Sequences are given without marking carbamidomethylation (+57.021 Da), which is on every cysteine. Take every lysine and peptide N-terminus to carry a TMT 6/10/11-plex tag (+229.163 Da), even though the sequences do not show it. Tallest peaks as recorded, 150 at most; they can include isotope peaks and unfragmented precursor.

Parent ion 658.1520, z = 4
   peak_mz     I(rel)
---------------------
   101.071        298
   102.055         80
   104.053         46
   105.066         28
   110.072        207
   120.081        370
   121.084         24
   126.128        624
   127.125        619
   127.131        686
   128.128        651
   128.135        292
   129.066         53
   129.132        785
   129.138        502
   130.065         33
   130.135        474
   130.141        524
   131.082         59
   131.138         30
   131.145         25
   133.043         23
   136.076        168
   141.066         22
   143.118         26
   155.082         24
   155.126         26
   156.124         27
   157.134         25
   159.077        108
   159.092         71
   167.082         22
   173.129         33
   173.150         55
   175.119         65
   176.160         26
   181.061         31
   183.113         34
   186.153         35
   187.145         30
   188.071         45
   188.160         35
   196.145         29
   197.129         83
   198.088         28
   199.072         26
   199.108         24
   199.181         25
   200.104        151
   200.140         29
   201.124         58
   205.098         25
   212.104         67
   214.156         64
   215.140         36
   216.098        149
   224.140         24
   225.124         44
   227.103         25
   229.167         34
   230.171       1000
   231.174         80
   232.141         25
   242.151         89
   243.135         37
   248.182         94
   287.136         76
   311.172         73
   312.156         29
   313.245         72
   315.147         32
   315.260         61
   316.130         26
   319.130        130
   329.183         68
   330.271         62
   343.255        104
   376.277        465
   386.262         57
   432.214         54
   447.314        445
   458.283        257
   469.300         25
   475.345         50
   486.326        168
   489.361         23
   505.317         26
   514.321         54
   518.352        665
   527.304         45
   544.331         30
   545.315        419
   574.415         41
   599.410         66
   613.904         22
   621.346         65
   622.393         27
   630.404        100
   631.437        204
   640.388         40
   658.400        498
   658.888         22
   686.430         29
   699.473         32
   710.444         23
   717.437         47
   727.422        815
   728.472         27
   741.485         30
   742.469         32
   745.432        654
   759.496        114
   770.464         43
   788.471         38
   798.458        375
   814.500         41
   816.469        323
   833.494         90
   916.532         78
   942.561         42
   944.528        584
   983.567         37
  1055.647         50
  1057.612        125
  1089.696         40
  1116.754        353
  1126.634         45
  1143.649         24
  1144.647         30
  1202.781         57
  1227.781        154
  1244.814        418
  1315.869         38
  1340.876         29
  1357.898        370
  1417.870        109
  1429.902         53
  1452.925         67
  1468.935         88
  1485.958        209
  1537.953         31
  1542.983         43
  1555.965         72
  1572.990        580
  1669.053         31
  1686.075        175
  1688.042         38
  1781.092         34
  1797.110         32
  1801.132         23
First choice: IDSLSAQLSQLQKQLAAK
Match probability: 0.99
Mods: only the fixed ones
Chemical formula: C108[13C]12H208N27[15N]3O34
Theoretical neutral mass: 2628.5783 Da
Error: +0.2 ppm
Residues whose order the peaks leave open: L4-S5
Assignments: 101.071 = immonium Q; 126.128 = reporter ion; 127.125 = reporter ion; 127.131 = reporter ion; 128.128 = reporter ion; 128.135 = reporter ion; 129.132 = reporter ion; 129.138 = reporter ion; 130.135 = reporter ion; 130.141 = reporter ion; 131.082 = int(SA-CO); 131.138 = reporter ion; 131.145 = reporter ion; 141.066 = int(SA-H2O); 159.077 = int(SA); 173.129 = int(SL-CO); 183.113 = int(SL-H2O); 198.088 = int(SQ-H2O); 200.104 = int(AQ); 201.124 = int(SL); 214.156 = int(QL-CO); 216.098 = int(SQ); 230.171 = tag ion; 231.174 = tag ion isotope; 242.151 = int(QL); 287.136 = int(SAQ); 311.172 = int(QLS-H2O); 315.260 = a1; 329.183 = int(QLS); 343.255 = b1; 376.277 = y1; 447.314 = y2; 458.283 = b2; 486.326 = int(QK); 518.352 = y3; 527.304 = b3-H2O; 545.315 = b3; 599.410 = int(LQK); 631.437 = y4; 640.388 = b4-H2O; 717.437 = a5; 727.422 = b5-H2O; 742.469 = y5-NH3; 745.432 = b5; 759.496 = y5; 788.471 = a6; 798.458 = b6-H2O; 816.469 = b6; 916.532 = a7; 944.528 = b7; 1057.612 = b8; 1116.754 = y6; 1126.634 = b9-H2O; 1144.647 = b9; 1227.781 = y7-NH3; 1244.814 = y7; 1340.876 = y8-NH3; 1357.898 = y8; 1468.935 = y9-NH3; 1485.958 = y9; 1555.965 = y10-NH3; 1572.990 = y10; 1669.053 = y11-NH3; 1686.075 = y11; 1797.110 = y12-NH3

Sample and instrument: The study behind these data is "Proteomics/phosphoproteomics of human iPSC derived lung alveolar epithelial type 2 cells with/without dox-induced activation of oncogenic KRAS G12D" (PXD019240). Species: Homo sapiens. Experimental condition: strain: iPSC line with NKX2-1 GFP and SFTPC tdTomato reporters; material: iPSC-derived alveolar epithelial type 2 cells; genotype: doxycycline-inducible KRAS G12D in AAVS1; extract: whole proteome; tmt mix: doxycycline vs vehicle. Proteins were cut into peptides with trypsin. The experiment used Q Exactive HF-X as its mass spectrometer. Peaks come from MaxQuant's processed lists, in which most multiply charged fragments are given as 1+.